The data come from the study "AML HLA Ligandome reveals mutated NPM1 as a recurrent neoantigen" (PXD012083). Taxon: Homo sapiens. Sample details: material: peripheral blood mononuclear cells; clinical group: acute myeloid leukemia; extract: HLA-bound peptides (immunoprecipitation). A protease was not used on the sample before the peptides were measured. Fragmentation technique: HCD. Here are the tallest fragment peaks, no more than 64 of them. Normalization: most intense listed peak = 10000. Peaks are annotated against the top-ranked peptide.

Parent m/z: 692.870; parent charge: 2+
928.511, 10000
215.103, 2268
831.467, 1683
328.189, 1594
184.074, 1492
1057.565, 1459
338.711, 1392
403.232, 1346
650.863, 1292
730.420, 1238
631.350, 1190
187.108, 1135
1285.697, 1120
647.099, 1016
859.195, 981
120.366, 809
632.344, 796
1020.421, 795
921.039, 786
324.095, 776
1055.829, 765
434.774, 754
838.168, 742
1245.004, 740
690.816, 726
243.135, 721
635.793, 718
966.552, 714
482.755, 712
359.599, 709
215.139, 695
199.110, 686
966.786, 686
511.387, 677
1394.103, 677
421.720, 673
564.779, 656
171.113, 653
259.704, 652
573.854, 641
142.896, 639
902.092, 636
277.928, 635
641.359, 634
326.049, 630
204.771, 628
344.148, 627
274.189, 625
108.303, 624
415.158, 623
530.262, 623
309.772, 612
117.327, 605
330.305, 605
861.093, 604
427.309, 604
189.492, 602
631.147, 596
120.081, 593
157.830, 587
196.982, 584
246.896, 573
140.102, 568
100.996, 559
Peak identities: y2 +VR at 274.189; y3 +E at 403.232; y5 +ID at 631.350; y6 +V at 730.420; y7 +T at 831.467; y8 +P at 928.511; y9 +E at 1057.565; y11 +DL at 1285.697; b2 +VD at 215.103; b3 +L at 328.189; a2 at 187.108; DEV internal at 344.148
Best match: VDLEPTVIDEVR - 0.99
Cleavages seen: 9 of 11
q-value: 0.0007
Neutral mass: 1383.725 Da
Residues the ladder does not order: I8-D9, V11-R12